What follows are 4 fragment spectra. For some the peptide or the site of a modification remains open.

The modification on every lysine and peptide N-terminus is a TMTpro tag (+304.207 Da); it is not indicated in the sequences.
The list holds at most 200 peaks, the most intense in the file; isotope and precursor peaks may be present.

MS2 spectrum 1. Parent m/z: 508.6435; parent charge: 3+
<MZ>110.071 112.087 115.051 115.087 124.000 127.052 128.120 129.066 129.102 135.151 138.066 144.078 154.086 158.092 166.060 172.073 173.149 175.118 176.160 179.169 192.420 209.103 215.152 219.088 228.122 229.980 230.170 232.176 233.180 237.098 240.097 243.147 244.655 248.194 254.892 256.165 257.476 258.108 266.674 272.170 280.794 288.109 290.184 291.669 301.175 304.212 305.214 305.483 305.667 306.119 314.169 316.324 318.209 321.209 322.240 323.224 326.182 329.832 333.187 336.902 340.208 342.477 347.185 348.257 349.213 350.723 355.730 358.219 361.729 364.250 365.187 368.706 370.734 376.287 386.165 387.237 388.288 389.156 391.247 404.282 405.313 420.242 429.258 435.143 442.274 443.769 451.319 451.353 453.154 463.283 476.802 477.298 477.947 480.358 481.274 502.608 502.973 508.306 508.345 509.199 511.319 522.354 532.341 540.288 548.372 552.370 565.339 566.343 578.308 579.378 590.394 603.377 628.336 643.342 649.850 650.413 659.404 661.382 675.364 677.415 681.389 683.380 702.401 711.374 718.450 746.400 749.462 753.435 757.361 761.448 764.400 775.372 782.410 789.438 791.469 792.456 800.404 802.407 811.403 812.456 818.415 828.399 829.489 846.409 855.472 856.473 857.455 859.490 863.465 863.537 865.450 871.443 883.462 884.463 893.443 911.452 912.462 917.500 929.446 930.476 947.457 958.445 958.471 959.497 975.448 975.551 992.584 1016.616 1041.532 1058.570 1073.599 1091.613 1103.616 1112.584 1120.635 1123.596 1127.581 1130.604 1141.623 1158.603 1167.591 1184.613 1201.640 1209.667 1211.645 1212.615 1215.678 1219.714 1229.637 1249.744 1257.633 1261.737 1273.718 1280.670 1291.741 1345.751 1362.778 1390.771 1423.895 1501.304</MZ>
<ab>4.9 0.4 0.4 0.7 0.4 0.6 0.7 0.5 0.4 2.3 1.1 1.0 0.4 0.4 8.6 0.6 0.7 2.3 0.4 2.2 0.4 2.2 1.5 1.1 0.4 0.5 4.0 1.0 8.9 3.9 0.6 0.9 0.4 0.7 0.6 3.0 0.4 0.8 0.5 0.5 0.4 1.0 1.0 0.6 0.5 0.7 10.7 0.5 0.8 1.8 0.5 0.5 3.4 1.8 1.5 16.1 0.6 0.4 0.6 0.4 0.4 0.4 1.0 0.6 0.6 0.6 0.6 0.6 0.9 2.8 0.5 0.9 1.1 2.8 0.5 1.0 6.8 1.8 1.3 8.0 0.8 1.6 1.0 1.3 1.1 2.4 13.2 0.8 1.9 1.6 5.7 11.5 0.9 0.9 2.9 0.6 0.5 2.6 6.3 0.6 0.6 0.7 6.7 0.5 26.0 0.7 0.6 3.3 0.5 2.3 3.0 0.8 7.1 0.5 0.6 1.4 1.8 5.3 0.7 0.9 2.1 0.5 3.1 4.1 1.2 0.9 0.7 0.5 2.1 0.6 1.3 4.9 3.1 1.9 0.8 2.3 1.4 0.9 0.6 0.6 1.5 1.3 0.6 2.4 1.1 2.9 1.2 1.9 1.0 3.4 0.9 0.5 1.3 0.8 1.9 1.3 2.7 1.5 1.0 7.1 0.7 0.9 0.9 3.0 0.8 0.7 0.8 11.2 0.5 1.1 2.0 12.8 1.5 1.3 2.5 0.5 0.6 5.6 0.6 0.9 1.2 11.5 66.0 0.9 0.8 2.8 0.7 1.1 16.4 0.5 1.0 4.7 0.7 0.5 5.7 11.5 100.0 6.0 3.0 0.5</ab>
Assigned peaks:
y1 +K	451.32
y2²⁺ +R	304.21
y4 +QQ	863.54
y5 +E	992.58
y6 +Q	1120.64
b1 +V	404.28
b2 +Q	532.34
b3 +E	661.38
b4 +Q	789.44
b5 +Q	917.50
b6 +R	1073.60
y2-NH3	590.39
y3-NH3	718.45
y5-NH3	975.55
y6-NH3	1103.62
a1	376.29
a4	761.45
imm R-NH3	112.09
tag ion	305.21
reporter	135.15
Ranked matches: {"VQEQQRK": "80%"}

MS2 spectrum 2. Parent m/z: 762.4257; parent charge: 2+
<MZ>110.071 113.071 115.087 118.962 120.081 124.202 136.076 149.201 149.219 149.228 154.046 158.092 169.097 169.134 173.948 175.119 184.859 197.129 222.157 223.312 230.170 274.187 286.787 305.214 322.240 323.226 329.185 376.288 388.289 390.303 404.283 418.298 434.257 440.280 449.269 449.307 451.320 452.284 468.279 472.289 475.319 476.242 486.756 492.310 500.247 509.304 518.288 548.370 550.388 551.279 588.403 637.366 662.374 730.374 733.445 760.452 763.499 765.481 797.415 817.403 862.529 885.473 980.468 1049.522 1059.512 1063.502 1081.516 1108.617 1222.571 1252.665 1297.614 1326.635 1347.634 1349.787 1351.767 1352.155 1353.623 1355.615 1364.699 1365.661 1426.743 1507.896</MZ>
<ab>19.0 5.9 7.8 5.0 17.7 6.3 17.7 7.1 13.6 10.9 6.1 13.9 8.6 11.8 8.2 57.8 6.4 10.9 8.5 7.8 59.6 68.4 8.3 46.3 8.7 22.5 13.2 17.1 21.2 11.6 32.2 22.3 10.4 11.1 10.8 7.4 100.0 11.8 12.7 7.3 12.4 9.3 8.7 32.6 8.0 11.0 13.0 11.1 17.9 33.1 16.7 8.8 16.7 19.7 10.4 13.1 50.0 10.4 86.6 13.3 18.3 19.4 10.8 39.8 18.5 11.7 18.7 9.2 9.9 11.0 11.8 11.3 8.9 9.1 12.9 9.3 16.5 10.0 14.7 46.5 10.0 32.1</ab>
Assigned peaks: none made
Ranked matches: no peptide assigned

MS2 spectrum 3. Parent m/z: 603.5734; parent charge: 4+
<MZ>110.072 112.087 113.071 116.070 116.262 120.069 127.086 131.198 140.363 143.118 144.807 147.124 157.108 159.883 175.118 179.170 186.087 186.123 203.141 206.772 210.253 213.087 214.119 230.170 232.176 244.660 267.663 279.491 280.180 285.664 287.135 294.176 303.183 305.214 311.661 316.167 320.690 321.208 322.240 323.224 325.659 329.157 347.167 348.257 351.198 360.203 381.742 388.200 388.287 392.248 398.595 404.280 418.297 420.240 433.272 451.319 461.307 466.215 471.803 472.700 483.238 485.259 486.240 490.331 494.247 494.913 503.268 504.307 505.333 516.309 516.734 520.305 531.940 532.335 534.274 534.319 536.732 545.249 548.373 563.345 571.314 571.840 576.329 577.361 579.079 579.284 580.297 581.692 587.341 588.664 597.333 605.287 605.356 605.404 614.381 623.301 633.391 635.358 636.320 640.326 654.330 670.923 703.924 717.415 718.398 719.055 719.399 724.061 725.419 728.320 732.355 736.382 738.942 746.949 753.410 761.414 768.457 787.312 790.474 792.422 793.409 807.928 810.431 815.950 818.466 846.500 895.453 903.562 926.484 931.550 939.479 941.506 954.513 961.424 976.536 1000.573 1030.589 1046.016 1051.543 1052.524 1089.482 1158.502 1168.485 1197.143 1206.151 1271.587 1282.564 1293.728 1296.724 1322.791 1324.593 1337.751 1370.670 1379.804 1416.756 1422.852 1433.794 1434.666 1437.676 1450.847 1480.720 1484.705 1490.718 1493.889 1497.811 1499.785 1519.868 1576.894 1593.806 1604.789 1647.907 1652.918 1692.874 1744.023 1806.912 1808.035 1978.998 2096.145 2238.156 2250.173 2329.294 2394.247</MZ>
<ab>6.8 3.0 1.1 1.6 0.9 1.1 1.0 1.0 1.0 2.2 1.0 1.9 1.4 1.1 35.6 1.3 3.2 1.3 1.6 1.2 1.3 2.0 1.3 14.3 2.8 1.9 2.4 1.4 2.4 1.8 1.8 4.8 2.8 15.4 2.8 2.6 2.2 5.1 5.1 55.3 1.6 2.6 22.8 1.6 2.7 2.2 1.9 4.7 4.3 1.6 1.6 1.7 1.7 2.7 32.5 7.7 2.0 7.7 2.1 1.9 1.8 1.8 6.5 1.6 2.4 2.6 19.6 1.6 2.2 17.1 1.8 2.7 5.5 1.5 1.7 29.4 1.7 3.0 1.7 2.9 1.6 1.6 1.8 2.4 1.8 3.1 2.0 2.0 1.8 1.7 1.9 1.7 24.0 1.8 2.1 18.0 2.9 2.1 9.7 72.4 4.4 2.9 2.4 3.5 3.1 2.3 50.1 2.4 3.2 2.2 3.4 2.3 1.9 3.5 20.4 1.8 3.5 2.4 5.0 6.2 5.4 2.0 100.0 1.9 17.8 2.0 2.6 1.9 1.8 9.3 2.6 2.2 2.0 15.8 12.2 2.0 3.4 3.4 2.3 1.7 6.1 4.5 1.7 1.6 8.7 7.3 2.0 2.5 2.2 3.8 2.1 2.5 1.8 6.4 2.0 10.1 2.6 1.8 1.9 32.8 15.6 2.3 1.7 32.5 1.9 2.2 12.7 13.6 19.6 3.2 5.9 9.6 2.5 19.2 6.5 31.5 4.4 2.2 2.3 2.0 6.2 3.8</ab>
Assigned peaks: none made
Ranked matches: no peptide assigned

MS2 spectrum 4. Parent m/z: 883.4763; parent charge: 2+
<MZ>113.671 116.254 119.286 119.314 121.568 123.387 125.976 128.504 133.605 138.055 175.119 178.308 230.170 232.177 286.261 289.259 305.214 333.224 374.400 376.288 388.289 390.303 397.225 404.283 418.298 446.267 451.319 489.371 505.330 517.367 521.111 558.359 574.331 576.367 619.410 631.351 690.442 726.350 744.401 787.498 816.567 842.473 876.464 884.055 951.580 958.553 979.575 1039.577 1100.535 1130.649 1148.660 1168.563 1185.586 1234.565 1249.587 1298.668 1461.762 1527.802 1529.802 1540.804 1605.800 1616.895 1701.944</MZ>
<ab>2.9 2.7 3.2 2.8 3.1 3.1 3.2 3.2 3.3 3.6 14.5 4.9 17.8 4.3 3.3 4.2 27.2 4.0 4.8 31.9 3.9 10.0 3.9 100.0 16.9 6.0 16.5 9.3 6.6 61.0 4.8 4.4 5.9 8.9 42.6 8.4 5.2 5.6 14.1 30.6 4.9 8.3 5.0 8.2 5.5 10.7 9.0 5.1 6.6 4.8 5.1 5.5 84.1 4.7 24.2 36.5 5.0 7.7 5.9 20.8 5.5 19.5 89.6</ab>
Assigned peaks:
y1 +R	175.12
y4 +LAS	446.27
y5 +Q	574.33
y11	1249.59
b1 +V	404.28
b2 +I	517.37
b6	958.55
y7-CH4SO	744.40
y11-CH4SO	1185.59
y12-CH4SO	1298.67
a1	376.29
a2	489.37
tag ion	305.21
Ranked matches: {"VIPSQESM(+15.99)QLASR": "75%"}

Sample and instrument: This sample is of Mus musculus origin. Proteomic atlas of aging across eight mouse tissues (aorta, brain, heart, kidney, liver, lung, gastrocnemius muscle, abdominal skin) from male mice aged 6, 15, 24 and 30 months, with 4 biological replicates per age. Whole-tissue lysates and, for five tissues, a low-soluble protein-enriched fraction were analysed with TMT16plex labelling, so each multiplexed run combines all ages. The digesting enzyme was trypsin. Acquisition instrument: Orbitrap Fusion Lumos.